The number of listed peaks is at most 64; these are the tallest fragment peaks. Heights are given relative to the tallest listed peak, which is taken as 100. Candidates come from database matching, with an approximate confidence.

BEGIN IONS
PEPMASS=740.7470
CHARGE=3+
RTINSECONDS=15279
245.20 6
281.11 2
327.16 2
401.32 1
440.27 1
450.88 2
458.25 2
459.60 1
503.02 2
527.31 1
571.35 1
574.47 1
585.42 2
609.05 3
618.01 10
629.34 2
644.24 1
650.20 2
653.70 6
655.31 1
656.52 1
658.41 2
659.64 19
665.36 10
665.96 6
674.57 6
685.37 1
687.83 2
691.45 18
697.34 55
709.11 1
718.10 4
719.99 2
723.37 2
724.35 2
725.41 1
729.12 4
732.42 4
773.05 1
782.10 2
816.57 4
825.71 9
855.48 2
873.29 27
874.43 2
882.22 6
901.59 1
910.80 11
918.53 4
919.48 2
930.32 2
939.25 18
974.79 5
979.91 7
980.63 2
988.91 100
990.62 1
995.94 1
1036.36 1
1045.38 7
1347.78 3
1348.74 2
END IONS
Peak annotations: 245.20 [y2]; 458.25 [y5]; 732.42 [b4]; 918.53 [b6]; 618.01 [b9²⁺]; 1347.78 [b10]; 674.57 [b10²⁺]; 718.10 [b11²⁺]; 825.71 [b13²⁺]; 882.22 [b14²⁺]; 910.80 [b15²⁺]; 939.25 [b16²⁺]; 988.91 [b17²⁺]; 697.34 [b18³⁺]; 855.48 [y9-H2O]; 609.05 [b9-H2O²⁺]; 665.36 [b10-H2O²⁺]; 816.57 [b13-H2O²⁺]; 873.29 [b14-H2O²⁺ or y9]; 919.48 [b6 iso1]; 1348.74 [b10 iso1]
Best match: [+229.1629]-ELLFSVDNSISQSIGGVIL
Match confidence: 0.90
PTMs: a TMT 6/10/11-plex tag on the N-terminus; Theoretical neutral mass: 2219.2252 Da; Matched intensity: 70%; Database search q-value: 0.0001; Protein: Fructose-bisphosphate aldolase B (Aldob, P00884); Organism: Rattus norvegicus; Specificity: one end was not made by the enzyme; Order not fixed by the main ion series: E1-F4, S5-V6, D7-S9, Q12-S13

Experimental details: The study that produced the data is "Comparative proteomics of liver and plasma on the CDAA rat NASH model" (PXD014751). Material from Rattus norvegicus was analysed. Conditions of this sample: strain: Han Wistar (RjHan:WI); time: 12 weeks on diet; diet: CDAA and CSAA animals mixed in one TMT plex. enzyme=trypsin. Data were collected with CID fragmentation on Orbitrap Fusion Lumos. Fragment masses are of low resolution, good to about 0.5 m/z.